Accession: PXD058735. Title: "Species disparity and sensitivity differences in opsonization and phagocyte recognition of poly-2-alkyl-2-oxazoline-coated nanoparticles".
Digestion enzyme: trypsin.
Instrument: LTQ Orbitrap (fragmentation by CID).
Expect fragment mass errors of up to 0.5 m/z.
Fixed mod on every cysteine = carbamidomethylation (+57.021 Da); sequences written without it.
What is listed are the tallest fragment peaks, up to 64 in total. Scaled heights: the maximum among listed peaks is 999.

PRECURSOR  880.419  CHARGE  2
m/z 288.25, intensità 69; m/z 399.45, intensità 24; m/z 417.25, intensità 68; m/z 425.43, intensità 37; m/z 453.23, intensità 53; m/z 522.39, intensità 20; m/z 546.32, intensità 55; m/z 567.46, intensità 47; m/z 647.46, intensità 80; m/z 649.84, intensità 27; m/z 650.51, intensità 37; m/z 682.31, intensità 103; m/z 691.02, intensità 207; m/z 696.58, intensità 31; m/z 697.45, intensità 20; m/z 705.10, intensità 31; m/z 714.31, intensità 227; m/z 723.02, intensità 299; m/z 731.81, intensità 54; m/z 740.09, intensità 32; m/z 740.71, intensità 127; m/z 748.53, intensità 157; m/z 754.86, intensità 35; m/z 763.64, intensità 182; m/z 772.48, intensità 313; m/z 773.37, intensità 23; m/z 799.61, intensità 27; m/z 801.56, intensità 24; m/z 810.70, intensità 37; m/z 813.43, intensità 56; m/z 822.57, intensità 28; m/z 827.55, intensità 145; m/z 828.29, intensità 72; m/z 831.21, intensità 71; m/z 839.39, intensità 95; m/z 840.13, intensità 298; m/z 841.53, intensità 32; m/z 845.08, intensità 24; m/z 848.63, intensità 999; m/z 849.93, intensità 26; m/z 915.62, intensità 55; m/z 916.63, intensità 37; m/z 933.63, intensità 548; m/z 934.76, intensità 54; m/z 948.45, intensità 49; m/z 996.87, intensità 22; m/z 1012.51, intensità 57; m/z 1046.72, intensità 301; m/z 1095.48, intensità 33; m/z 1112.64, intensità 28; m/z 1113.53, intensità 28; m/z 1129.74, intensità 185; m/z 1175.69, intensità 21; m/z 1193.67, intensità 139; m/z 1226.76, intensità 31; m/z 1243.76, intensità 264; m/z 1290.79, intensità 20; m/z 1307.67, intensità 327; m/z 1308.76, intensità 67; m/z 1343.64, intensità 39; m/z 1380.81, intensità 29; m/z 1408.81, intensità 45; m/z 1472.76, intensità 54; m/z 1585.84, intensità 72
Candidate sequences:
#1 SEVHNM(ox)LGQTTEELR: 0.99
Mods: oxidation on M6 | Chemical formula: C71H118N22O28S | Explained intensity: 52% | Cleavages seen: 12 of 14 | Precursor neutral mass: 1758.823 Da
Fragment annotation:
m/z 288.25, intensità 69 n/a; m/z 399.45, intensità 24 y3-H2O; m/z 417.25, intensità 68 y3; m/z 425.43, intensità 37 a4; m/z 453.23, intensità 53 b4; m/z 522.39, intensità 20 n/a; m/z 546.32, intensità 55 y4; m/z 567.46, intensità 47 b5; m/z 647.46, intensità 80 y5; m/z 649.84, intensità 27 n/a; m/z 650.51, intensità 37 n/a; m/z 682.31, intensità 103 n/a; m/z 691.02, intensità 207 n/a; m/z 696.58, intensità 31 b6-H2O; m/z 697.45, intensità 20 n/a; m/z 705.10, intensità 31 n/a; m/z 714.31, intensità 227 b6; m/z 723.02, intensità 299 y12++; m/z 731.81, intensità 54 n/a; m/z 740.09, intensità 32 n/a; m/z 740.71, intensità 127 n/a; m/z 748.53, intensità 157 y6; m/z 754.86, intensità 35 n/a; m/z 763.64, intensità 182 y13-H2O++; m/z 772.48, intensità 313 y13++; m/z 773.37, intensità 23 n/a; m/z 799.61, intensità 27 n/a; m/z 801.56, intensità 24 n/a; m/z 810.70, intensità 37 n/a; m/z 813.43, intensità 56 n/a; m/z 822.57, intensità 28 n/a; m/z 827.55, intensità 145 b7; m/z 828.29, intensità 72 n/a; m/z 831.21, intensità 71 n/a; m/z 839.39, intensità 95 n/a; m/z 840.13, intensità 298 n/a; m/z 841.53, intensità 32 n/a; m/z 845.08, intensità 24 n/a; m/z 848.63, intensità 999 n/a; m/z 849.93, intensità 26 n/a; m/z 915.62, intensità 55 y8-H2O; m/z 916.63, intensità 37 n/a; m/z 933.63, intensità 548 y8; m/z 934.76, intensità 54 y8 isotope; m/z 948.45, intensità 49 n/a; m/z 996.87, intensità 22 n/a; m/z 1012.51, intensità 57 b9; m/z 1046.72, intensità 301 y9; m/z 1095.48, intensità 33 b10-H2O; m/z 1112.64, intensità 28 n/a; m/z 1113.53, intensità 28 b10; m/z 1129.74, intensità 185 n/a; m/z 1175.69, intensità 21 y10-H2O; m/z 1193.67, intensità 139 y10; m/z 1226.76, intensità 31 n/a; m/z 1243.76, intensità 264 n/a; m/z 1290.79, intensità 20 y11-NH3; m/z 1307.67, intensità 327 y11; m/z 1308.76, intensità 67 y11 isotope; m/z 1343.64, intensità 39 b12; m/z 1380.81, intensità 29 n/a; m/z 1408.81, intensità 45 n/a; m/z 1472.76, intensità 54 b13; m/z 1585.84, intensità 72 b14